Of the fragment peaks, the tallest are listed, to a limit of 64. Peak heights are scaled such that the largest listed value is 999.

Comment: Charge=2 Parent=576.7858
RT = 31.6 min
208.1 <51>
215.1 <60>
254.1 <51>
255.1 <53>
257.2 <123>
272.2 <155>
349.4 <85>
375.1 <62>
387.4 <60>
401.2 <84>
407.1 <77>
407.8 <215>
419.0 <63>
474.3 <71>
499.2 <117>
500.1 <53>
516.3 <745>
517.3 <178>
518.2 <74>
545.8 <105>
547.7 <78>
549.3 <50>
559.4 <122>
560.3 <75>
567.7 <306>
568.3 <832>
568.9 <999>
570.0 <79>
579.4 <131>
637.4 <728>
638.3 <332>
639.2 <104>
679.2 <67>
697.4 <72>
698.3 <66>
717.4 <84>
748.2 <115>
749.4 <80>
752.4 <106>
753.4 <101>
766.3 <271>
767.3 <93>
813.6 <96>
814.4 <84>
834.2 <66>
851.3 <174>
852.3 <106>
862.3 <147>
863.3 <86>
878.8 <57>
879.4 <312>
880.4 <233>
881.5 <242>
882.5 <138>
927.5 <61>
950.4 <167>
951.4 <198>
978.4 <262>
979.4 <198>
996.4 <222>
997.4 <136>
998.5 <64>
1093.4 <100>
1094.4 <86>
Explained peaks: y3 = 387.4 | y4 = 474.3 | y5 = 637.4 | y6 = 752.4 | y7 = 881.5 | y8 = 996.4 | b2 = 272.2 | b3 = 401.2 | b4 = 516.3 | b5 = 679.2 | b6 = 766.3 | b7 = 879.4 | b8 = 978.4 | y2-NH3 = 257.2 | b2-H2O = 254.1 | b2-NH3 = 255.1 | b4-NH3 = 499.2 | b6-H2O = 748.2 | b7-NH3 = 862.3 | a7 = 851.3 | a8 = 950.4 | parent-H2O 2+ = 567.7 | b4-NH3 M+1 = 500.1 | b4 M+1 = 517.3 | y5 M+1 = 638.3 | b6 M+1 = 767.3 | b7-NH3 M+1 = 863.3 | y7 M+1 = 882.5 | b8 M+1 = 979.4 | y8 M+1 = 997.4
Peptide candidates: {"RDEDYSLVR": "confident, 99%"}
Molecular formula: C48H77N15O18; Theoretical neutral mass: 1151.5571 Da; Error: -0.0 ppm; Backbone bonds with an ion: 8 of 8

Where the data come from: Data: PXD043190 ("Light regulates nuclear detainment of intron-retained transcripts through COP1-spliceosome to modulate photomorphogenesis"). Sample source (organism): Arabidopsis thaliana. Recorded for this sample: genotype: DCS5 overexpression (YFP tag); treatment: immunoprecipitation bait DCS5 (YFP tag). Protease used: trypsin. The spectra come from Orbitrap Fusion, and fragmentation was by HCD. Fragment m/z values are accurate only to about 0.5.